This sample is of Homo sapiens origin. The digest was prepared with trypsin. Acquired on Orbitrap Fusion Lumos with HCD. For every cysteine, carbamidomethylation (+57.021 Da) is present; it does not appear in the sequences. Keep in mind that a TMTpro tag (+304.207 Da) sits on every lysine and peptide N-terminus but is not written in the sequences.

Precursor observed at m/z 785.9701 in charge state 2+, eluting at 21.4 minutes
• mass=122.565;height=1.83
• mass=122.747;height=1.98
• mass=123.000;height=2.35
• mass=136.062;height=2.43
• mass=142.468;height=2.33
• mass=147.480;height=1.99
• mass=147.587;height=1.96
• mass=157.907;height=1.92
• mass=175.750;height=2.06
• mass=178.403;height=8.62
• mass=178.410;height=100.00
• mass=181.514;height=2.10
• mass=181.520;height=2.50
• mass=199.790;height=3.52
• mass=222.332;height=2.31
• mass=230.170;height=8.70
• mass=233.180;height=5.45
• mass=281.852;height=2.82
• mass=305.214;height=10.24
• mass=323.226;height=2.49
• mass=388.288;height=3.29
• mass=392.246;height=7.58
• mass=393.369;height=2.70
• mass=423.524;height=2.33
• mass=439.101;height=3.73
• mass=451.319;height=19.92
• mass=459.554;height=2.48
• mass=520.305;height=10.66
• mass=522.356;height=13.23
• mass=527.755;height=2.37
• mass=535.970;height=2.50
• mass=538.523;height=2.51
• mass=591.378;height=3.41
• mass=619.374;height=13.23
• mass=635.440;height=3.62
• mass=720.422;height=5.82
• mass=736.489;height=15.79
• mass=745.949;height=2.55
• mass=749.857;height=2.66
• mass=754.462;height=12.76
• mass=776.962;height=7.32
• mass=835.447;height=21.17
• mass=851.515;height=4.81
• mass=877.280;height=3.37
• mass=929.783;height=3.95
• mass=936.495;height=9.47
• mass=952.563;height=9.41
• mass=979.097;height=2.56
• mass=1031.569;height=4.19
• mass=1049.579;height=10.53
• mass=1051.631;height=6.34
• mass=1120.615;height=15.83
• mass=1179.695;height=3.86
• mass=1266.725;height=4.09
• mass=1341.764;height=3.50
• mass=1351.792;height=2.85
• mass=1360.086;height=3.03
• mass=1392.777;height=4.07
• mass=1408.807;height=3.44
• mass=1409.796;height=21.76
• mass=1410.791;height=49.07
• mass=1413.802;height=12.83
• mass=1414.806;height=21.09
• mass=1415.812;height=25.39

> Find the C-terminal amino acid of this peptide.
Lysine, i.e. K.

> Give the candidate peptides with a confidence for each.
SQVTDTLAK (0.99)

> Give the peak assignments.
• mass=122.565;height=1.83 none
• mass=122.747;height=1.98 none
• mass=123.000;height=2.35 none
• mass=136.062;height=2.43 none
• mass=142.468;height=2.33 none
• mass=147.480;height=1.99 none
• mass=147.587;height=1.96 none
• mass=157.907;height=1.92 none
• mass=175.750;height=2.06 none
• mass=178.403;height=8.62 none
• mass=178.410;height=100.00 none
• mass=181.514;height=2.10 none
• mass=181.520;height=2.50 none
• mass=199.790;height=3.52 none
• mass=222.332;height=2.31 none
• mass=230.170;height=8.70 none
• mass=233.180;height=5.45 none
• mass=281.852;height=2.82 none
• mass=305.214;height=10.24 tag ion
• mass=323.226;height=2.49 none
• mass=388.288;height=3.29 none
• mass=392.246;height=7.58 b1
• mass=393.369;height=2.70 none
• mass=423.524;height=2.33 none
• mass=439.101;height=3.73 none
• mass=451.319;height=19.92 y1
• mass=459.554;height=2.48 none
• mass=520.305;height=10.66 b2
• mass=522.356;height=13.23 y2
• mass=527.755;height=2.37 none
• mass=535.970;height=2.50 none
• mass=538.523;height=2.51 none
• mass=591.378;height=3.41 a3
• mass=619.374;height=13.23 b3
• mass=635.440;height=3.62 y3
• mass=720.422;height=5.82 b4
• mass=736.489;height=15.79 y4
• mass=745.949;height=2.55 none
• mass=749.857;height=2.66 none
• mass=754.462;height=12.76 none
• mass=776.962;height=7.32 precursor-H2O^2
• mass=835.447;height=21.17 b5
• mass=851.515;height=4.81 y5
• mass=877.280;height=3.37 none
• mass=929.783;height=3.95 none
• mass=936.495;height=9.47 b6
• mass=952.563;height=9.41 y6
• mass=979.097;height=2.56 none
• mass=1031.569;height=4.19 b7-H2O
• mass=1049.579;height=10.53 b7
• mass=1051.631;height=6.34 y7
• mass=1120.615;height=15.83 b8
• mass=1179.695;height=3.86 y8
• mass=1266.725;height=4.09 none
• mass=1341.764;height=3.50 none
• mass=1351.792;height=2.85 none
• mass=1360.086;height=3.03 none
• mass=1392.777;height=4.07 none
• mass=1408.807;height=3.44 none
• mass=1409.796;height=21.76 none
• mass=1410.791;height=49.07 none
• mass=1413.802;height=12.83 none
• mass=1414.806;height=21.09 none
• mass=1415.812;height=25.39 none

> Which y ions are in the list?
y1, y2, y3, y4, y5, y6, y7 and y8.